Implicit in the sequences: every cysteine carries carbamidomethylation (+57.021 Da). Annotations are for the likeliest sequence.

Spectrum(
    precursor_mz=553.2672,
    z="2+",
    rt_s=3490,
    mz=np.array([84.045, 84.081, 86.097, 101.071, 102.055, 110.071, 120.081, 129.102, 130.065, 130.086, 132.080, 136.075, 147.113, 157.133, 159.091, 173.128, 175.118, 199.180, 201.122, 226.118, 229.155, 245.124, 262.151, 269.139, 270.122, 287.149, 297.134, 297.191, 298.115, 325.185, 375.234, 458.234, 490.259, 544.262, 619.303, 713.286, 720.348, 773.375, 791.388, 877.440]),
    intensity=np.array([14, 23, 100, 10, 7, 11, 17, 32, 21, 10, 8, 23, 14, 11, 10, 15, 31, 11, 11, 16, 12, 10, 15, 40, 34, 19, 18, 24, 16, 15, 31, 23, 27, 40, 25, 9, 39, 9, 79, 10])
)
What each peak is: 175.118 (y1), 262.151 (y2), 375.234 (y3), 490.259 (y4), 619.303 (y5), 720.348 (y6), 791.388 (y7), 245.124 (y2-NH3), 773.375 (y7-H2O), 297.134 (b2-H2O), 298.115 (b2-NH3), 713.286 (b6-H2O), 101.071 (a1), 287.149 (a2), 544.262 (precursor-H2O(2+)), 173.128 (internal-IS-CO), 201.122 (internal-IS), 84.045 (immonium E-H2O), 86.097 (immonium L/I), 102.055 (immonium E), 159.091 (immonium W)
Possible identities:
* QWATEDISR (99%)
Modifications: none | Elemental formula: C47H72N14O17 | Calculated mass: 1104.5200 Da | Precursor error: -0.1 ppm | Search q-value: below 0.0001 | Source protein: glycogenin glucosyltransferase (MEDL_15825, A0A8S3R298) | Organism: Mytilus edulis | Measured neutral mass: 1104.520 Da | Residues the ladder does not order: Q1-W2

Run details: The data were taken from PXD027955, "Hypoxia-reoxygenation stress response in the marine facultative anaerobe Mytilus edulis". The sample was obtained from Mytilus edulis. Experimental condition: material: digestive gland mitochondria; extract: phosphoprotein enrichment; treatment: normoxic control. The digest was prepared with trypsin. The mass spectrometer was Q Exactive.